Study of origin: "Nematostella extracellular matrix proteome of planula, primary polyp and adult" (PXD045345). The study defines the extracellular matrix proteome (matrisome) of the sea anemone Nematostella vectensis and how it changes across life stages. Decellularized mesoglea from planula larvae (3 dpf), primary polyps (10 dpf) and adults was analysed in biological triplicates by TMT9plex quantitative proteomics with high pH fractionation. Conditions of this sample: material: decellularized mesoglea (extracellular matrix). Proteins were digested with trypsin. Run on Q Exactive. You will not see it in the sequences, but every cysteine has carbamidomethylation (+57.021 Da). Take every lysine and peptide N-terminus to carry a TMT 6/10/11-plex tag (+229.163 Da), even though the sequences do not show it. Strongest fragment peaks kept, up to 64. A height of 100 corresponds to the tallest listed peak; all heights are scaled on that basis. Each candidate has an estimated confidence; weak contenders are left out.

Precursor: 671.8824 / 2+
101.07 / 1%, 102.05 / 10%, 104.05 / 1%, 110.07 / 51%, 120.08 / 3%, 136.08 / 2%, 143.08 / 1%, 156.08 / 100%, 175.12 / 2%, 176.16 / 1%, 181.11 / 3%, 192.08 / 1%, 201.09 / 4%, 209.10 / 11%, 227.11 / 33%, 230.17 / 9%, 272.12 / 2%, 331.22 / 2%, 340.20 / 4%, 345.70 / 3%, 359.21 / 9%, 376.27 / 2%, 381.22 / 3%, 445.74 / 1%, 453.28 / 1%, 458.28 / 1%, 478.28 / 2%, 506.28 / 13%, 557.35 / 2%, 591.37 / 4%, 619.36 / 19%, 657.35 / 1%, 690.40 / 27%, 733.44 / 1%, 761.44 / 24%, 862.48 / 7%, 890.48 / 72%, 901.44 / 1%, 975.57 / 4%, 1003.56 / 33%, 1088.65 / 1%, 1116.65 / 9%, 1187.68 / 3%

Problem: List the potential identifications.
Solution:
1. EFIAAELLAH (confidence 0.99)

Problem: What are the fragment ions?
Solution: imm E 102.05 | imm H 110.07 | imm F 120.08 | int. AA 143.08 | y1 156.08 | int. AE 201.09 | y2-H2O 209.10 | y2 227.11 | tag ion 230.17 | int. AAE 272.12 | a1 331.22 | y3 340.20 | b1 359.21 | y4 453.28 | a2 478.28 | b2 506.28 | a3 591.37 | b3 619.36 | b4 690.40 | a5 733.44 | b5 761.44 | a6 862.48 | b6 890.48 | a7 975.57 | b7 1003.56 | a8 1088.65 | b8 1116.65 | b9 1187.68

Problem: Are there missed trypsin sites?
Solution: None were missed.

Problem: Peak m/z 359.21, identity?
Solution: m/z 359.21 is labelled b1, which refers to the first residue (E), charge 1+.